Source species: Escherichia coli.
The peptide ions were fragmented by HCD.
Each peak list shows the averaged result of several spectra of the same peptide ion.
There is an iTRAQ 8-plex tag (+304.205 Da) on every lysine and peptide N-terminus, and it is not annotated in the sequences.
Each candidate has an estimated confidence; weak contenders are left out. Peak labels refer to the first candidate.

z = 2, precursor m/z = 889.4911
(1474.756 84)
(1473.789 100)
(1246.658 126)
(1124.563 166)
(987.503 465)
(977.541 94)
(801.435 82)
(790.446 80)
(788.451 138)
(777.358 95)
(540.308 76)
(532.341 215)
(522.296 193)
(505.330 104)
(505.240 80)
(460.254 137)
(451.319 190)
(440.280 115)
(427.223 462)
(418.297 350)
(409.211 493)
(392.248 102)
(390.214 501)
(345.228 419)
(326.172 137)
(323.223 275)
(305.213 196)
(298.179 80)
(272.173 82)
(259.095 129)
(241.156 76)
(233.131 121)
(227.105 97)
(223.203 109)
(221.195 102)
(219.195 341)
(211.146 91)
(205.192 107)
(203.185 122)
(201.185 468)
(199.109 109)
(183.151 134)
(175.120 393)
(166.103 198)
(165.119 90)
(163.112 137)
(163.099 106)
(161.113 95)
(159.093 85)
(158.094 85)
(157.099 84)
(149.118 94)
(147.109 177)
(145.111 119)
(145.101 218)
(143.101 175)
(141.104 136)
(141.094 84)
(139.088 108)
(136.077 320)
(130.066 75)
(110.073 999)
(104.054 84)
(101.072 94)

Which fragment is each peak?
158.094 = y1-NH3; 175.120 = y1; 305.213 = tag ion; 390.214 = y3; 418.297 = b1; 505.240 = y4; 532.341 = b2; 801.435 = b5; 977.541 = y8; 1246.658 = y11

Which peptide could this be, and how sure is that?
LNPGDLLVFN[Deamidated]NTR [98%]

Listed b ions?
b1, b2 and b5.

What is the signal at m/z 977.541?
The m/z 977.541 peak is y8, meaning the last 8 residues (LLVFNNTR), charge 1+.